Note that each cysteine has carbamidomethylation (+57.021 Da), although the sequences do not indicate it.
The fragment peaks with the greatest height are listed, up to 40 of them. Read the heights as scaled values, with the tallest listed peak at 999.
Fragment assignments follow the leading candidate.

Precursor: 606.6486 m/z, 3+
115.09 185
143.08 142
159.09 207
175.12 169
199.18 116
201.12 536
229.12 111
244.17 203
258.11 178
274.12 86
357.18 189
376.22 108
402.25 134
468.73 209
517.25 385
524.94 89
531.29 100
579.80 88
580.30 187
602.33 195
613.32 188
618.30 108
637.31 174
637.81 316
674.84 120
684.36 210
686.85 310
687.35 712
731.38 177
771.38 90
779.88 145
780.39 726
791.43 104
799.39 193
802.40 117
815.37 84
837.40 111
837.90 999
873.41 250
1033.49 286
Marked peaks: y1+ at 175.12, y5+ at 613.32, y6+ at 684.36, y7+ at 799.39, y8++ at 468.73, y9+ at 1033.49, y9++ at 517.25, y11++ at 618.30, y12++ at 674.84, b2+ at 229.12, b3+ at 357.18, a2+ at 201.12
Sequence: DIQLITTPHDAPGFHR
Match confidence: very strong, 99%
Lower-ranked matches: none in contention
Formula: C81H124N24O24; Monoisotopic mass: 1816.9220 Da; Intensity explained: 30%; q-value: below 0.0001; Source protein: Glucose-1-phosphate thymidylyltransferase (rmlA, P9WH13); Residues: 48-63; Protein's organism: Mycobacterium tuberculosis
Looks chimeric with: AADWVDRAEAEAEVQR, charge 3, m/z 605.96; its peaks: b2+ at 143.08, b3+ at 258.11, y3+ at 402.25, y4+ at 531.29, y5+ at 602.33, y7+ at 802.40

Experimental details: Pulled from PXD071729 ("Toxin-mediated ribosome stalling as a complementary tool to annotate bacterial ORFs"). Sample: Mycobacterium tuberculosis H37Rv. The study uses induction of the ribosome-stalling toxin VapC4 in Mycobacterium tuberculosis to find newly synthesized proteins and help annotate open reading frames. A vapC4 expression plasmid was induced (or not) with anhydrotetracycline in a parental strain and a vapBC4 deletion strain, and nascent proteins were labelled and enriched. Cleaved with trypsin. Measurements were performed with Orbitrap Eclipse as the instrument.